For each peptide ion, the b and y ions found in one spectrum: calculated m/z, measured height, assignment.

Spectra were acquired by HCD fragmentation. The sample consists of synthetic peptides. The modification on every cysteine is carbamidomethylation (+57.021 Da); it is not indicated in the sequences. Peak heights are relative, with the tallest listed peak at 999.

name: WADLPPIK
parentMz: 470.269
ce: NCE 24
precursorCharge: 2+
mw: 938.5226
mz_values: [147.113,258.124,260.197,357.250,373.151,454.302,486.235,567.386,583.287,682.413,753.451,793.424]
intensity_values: [140,320,20,70,170,689,40,410,20,999,839,30]
ann: ["y1","b2","y2","y3","b3","y4","b4","y5","b5","y6","y7","b7"]

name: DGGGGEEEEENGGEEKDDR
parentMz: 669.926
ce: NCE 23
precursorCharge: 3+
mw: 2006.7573
mz_values: [173.056,175.119,230.077,287.099,290.146,344.120,453.202,473.163,510.223,574.744,602.205,639.266,703.787,731.248,768.308,832.830,859.817,861.340,889.851,917.330,918.362,946.872,989.333]
intensity_values: [170,30,220,210,140,100,50,190,100,130,100,300,539,50,999,370,100,619,589,10,390,30,20]
ann: ["b2","y1","b3","b4","y2","b5","y8(2+)","b6","y9(2+)","y10(2+)","b7","y11(2+)","y12(2+)","b8","y13(2+)","y14(2+)","b17(2+)","y15(2+)","y16(2+)","b18(2+)","y17(2+)","y18(2+)","b10"]

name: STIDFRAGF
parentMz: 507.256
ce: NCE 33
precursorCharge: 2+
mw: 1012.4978
mz_values: [166.086,189.087,223.108,413.216,450.246,597.314,712.341,720.367,825.425,848.426,926.473]
intensity_values: [50,220,20,30,80,729,999,20,519,20,10]
ann: ["y1","b2","y2","y7(2+)","y4","y5","y6","b6","y7","b8","y8"]

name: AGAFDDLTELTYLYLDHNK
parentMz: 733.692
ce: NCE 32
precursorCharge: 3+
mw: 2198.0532
mz_values: [129.066,147.113,200.103,261.156,395.198,398.215,462.198,513.242,533.272,583.796,626.326,640.338,690.309,704.859,755.383,789.389,811.925,869.438,902.473,920.400,926.952,1000.486,1064.515,1065.536,1166.584,1279.668,1408.711,1509.758]
intensity_values: [666,166,611,333,55,500,55,444,55,55,500,111,55,111,278,999,111,166,611,55,278,111,111,666,888,389,278,222]
ann: ["b2","y1","b3","y2","y6(2+)","y3","b5","y4","y8(2+)","y9(2+)","y5","y10(2+)","b7","y11(2+)","y12(2+)","y6","y13(2+)","y14(2+)","y7","b9","y15(2+)","y16(2+)","y18(2+)","y8","y9","y10","y11","y12"]

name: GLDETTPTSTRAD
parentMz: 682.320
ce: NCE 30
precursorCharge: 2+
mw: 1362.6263
mz_values: [171.113,286.140,361.183,374.185,415.182,424.709,462.231,516.230,549.263,617.278,650.310,747.363,848.411,949.458,1078.501,1193.528]
intensity_values: [90,140,20,60,40,30,40,50,40,40,40,999,300,220,60,70]
ann: ["b2","b3","y3","y7(2+)","b4","y8(2+)","y4","b5","y5","b6","y6","y7","y8","y9","y10","y11"]

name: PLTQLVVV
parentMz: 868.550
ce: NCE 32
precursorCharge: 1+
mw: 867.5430
mz_values: [211.144,217.155,312.192,440.250,553.334,652.403,751.471]
intensity_values: [210,30,280,689,999,599,150]
ann: ["b2","y2","b3","b4","b5","b6","b7"]

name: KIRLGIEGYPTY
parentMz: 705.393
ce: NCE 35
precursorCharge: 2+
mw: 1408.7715
mz_values: [182.081,242.186,283.129,380.182,398.287,405.763,434.274,515.806,543.245,564.332,568.393,614.856,681.477,810.520,867.541,1030.604,1168.600,1281.684]
intensity_values: [290,30,500,999,70,30,80,130,30,60,30,40,70,150,300,779,20,20]
ann: ["y1","b2","y2","y3","b3","b7(2+)","b8(2+)","b9(2+)","y4","b10(2+)","b5","b11(2+)","b6","b7","b8","b9","y10","y11"]